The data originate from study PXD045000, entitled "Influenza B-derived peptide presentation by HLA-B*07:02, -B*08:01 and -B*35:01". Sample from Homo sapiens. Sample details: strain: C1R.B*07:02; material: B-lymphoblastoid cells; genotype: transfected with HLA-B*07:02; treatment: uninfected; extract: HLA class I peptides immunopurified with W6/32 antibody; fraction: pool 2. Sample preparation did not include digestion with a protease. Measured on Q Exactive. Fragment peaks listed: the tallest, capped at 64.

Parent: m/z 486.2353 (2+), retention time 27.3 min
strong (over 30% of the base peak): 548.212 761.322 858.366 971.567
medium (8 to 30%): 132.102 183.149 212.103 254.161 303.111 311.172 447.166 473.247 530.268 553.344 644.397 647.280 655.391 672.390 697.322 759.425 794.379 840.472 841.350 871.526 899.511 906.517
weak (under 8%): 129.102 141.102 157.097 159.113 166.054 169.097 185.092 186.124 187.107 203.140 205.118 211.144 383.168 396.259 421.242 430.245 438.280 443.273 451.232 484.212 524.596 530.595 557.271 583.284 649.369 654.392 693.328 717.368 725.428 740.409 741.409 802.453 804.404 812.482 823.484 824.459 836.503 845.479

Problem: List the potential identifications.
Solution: LPNVTGSHM[Oxidation]
Certainty: secure

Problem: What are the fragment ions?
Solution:
| m/z | ion |
|---|---|
| 166.054 | y1 |
| 303.111 | y2 |
| 447.166 | y4 |
| 548.212 | y5 |
| 647.280 | y6 |
| 761.322 | y7 |
| 858.366 | y8 |
| 211.144 | b2 |
| 383.168 | y4-CH4SO |
| 484.212 | y5-CH4SO |
| 583.284 | y6-CH4SO |
| 697.322 | y7-CH4SO |
| 794.379 | y8-CH4SO |
| 841.350 | y8-NH3 |
| 183.149 | a2 |
| 311.172 | PNV internal |

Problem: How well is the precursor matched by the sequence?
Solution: By calculation the m/z is 486.2344, which means an error of +1.9 ppm.

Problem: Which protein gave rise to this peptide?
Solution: Regulation of nuclear pre-mRNA domain-containing protein 1A (RPRD1A, Q96P16), residues 292 to 300.